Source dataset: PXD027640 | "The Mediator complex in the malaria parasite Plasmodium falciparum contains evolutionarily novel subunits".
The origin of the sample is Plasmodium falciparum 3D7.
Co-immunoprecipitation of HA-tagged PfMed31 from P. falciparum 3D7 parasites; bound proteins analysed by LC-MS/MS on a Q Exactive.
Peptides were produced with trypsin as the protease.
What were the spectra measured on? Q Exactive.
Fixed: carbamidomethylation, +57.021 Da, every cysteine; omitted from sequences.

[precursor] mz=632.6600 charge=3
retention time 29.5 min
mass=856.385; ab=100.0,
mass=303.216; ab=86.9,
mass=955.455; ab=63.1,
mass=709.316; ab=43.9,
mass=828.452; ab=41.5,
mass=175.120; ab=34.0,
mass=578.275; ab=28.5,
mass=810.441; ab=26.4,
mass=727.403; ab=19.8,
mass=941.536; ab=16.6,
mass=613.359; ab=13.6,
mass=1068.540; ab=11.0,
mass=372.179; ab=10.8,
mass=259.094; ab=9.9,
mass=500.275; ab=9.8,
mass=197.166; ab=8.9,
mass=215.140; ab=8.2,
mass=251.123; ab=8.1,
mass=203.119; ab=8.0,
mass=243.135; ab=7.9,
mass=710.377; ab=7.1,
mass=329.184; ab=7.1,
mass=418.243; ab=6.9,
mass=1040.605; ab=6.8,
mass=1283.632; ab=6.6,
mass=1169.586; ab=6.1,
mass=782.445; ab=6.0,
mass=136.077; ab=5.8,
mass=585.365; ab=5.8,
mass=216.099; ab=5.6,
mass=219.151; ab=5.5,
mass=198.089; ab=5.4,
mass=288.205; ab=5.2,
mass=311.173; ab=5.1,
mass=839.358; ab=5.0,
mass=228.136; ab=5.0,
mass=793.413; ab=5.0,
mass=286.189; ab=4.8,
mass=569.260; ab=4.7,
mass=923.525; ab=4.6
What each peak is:
175.12  y1
198.09  int(NT-H2O)
215.14  int(TL)
216.10  int(NT)
228.14  int(IN)
243.14  int(IE)
259.09  int(EE)
286.19  y2-NH3
303.22  y2
311.17  int(INT-H2O)
329.18  int(INT)
372.18  int(IEE)
418.24  y3
500.28  b4
578.28  y4
585.37  a5
613.36  b5
709.32  y5
710.38  b6-NH3
727.40  b6
810.44  b7-H2O
828.45  b7
839.36  y6-NH3
856.39  y6
923.53  b8-H2O
941.54  b8
955.46  y7
1040.61  b9
1068.54  y8
1169.59  y9
1283.63  y10
Ranking: {"KIEEINTLVFMCDKR": 0.99}
Modified residues: only the fixed ones | Monoisotopic mass: 1894.9645 Da | Protein match: 60S ribosomal protein L23 (PF3D7_1323400, Q8IE82) | Organism: Plasmodium falciparum | Measured neutral mass: 1894.958 Da | Residues whose order the peaks leave open: K1-E4